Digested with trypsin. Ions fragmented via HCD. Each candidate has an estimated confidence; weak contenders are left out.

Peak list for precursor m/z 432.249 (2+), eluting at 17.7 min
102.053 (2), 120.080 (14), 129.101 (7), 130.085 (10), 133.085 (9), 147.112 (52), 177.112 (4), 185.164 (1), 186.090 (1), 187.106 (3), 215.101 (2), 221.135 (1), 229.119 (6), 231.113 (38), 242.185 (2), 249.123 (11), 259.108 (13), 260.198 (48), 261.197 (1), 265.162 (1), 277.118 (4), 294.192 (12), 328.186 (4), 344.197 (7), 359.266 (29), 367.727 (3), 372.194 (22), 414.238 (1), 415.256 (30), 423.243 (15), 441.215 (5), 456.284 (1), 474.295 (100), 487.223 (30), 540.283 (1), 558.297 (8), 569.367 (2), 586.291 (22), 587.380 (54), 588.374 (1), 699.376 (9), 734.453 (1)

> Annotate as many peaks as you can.
m/z 474.295: y4
m/z 587.380: y5
m/z 147.112: y1
m/z 260.198: y2
m/z 487.223: b4-H2O
m/z 359.266: y3
m/z 372.194: b3-H2O
m/z 586.291: b5-H2O
m/z 423.243: precursor-H2O 2+
m/z 120.080: imm(F)
m/z 259.108: b2-H2O
m/z 294.192: y5 2+
m/z 249.123: a2
m/z 130.085: y1-NH3
m/z 699.376: b6-H2O
m/z 129.101: y1-H2O
m/z 229.119: int. LD
m/z 277.118: b2
m/z 328.186: int. LDV
m/z 367.727: y6 2+
m/z 569.367: y5-H2O
m/z 215.101: int. DV
m/z 242.185: y2-H2O
m/z 734.453: y6
m/z 456.284: y4-H2O

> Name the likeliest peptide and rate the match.
EFLDVIK (prob. 99%)

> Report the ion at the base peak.
Peak at m/z 474.295, assigned y4: the last 4 residues (DVIK), charge 1+.

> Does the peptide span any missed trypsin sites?
No site was missed.